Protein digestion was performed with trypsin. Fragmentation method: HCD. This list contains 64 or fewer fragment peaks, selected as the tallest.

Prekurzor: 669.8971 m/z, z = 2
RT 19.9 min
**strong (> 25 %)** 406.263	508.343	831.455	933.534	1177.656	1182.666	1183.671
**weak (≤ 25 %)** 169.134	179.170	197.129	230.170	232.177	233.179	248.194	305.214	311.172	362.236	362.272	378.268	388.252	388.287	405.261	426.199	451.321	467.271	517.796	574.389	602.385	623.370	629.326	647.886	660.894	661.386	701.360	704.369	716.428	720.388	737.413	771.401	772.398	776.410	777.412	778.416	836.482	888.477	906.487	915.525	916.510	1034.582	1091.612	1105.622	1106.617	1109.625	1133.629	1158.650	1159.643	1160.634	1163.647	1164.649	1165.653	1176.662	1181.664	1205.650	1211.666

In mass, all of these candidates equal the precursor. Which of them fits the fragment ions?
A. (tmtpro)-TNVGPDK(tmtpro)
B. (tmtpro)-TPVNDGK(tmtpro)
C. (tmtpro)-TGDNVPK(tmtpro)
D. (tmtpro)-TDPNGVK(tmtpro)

Chosen: B ((tmtpro)-TPVNDGK(tmtpro)). Matched b and y ions: 5 for A, 12 for B, 5 for C and 5 for D.

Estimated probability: 99%
Ion assignments: 451.32: y1 +K(tmtpro), 508.34: y2 +G, 623.37: y3 +D, 737.41: y4 +N, 836.48: y5 +V, 933.53: y6 +P, 467.27: y6^2+, 406.26: b1 +(tmtpro)-T, 602.39: b3 +PV, 716.43: b4 +N, 831.46: b5 +D, 888.48: b6 +G, 720.39: y4-NH3, 915.53: y6-H2O, 916.51: y6-NH3, 378.27: a1, 574.39: a3, 660.89: precursor-H2O^2+, 661.39: precursor-NH3^2+, 169.13: int PV-CO, 197.13: int PV, 311.17: int PVN, 426.20: int PVND, 305.21: tag ion